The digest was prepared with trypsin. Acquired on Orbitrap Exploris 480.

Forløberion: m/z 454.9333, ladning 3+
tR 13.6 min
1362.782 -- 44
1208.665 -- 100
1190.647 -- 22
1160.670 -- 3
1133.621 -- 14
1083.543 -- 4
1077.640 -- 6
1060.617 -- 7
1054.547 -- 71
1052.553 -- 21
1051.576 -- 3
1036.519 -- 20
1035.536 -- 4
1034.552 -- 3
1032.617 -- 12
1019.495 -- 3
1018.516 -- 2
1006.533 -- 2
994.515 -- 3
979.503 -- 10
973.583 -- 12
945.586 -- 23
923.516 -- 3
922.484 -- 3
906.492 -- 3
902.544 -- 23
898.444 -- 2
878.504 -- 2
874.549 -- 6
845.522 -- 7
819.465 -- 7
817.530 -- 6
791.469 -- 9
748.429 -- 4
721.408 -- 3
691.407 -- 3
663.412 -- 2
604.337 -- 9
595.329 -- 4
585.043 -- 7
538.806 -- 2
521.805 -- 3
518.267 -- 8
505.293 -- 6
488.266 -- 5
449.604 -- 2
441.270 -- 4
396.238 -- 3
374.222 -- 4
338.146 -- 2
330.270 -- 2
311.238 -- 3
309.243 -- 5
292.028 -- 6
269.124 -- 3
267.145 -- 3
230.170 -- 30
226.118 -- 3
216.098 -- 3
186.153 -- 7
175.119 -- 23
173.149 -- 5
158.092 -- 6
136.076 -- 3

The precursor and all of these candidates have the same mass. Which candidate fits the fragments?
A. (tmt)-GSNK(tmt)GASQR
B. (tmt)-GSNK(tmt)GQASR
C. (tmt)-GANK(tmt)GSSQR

Candidate A, (tmt)-GSNK(tmt)GASQR.

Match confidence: very high, 99%
Fragment matches:
mz,ion
1362.782,parent+
230.170,cleaved tag
945.586,a6+
175.119,y1+
902.544,b5+
1032.617,a7+
973.583,b6+
518.267,y5+
845.522,b4+
1060.617,b7+
817.530,a4+
158.092,y1-NH3+
874.549,a5+
488.266,b3+
374.222,b2+
521.805,b7-H2O++
538.806,y8++